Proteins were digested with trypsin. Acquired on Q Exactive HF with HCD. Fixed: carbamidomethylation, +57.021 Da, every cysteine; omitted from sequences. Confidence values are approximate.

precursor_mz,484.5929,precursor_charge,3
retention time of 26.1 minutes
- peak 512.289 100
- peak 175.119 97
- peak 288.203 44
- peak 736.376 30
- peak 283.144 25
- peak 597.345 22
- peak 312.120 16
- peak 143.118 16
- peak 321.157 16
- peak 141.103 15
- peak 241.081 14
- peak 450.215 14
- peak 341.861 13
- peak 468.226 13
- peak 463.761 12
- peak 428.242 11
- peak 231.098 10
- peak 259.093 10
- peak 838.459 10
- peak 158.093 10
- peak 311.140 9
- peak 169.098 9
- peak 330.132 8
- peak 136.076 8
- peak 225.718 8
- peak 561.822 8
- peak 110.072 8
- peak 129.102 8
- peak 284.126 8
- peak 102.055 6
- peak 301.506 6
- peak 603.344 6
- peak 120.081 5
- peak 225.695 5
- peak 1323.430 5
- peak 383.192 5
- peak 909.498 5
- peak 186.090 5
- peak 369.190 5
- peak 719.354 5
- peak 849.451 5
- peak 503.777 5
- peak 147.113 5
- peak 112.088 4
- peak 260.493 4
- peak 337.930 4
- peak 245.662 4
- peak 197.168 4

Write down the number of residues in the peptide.
The peptide is 14 residues long.

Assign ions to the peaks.
175.119 y1 | 288.203 y2 | 428.242 y8(2+) | 463.761 y9(2+) | 512.289 y10(2+) | 561.822 y11(2+) | 597.345 y12(2+) | 259.093 b2 | 330.132 b3 | 158.093 y1-NH3 | 838.459 y8-NH3 | 909.498 y9-NH3 | 503.777 y10-NH3(2+) | 241.081 b2-H2O | 312.120 b3-H2O | 102.055 a1 | 231.098 a2 | 141.103 PA-CO internal | 169.098 PA internal | 186.090 GAG internal | 112.088 immonium R-NH3

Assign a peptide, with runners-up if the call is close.
EEAVPAGAGRPEIR - very strong

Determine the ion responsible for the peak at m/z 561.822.
Identity of m/z 561.822: y11(2+) - the last 11 residues (VPAGAGRPEIR), charge 2+.

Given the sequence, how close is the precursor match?
Theoretical m/z 484.5916; mass error +2.8 ppm.

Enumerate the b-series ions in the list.
b2 and b3.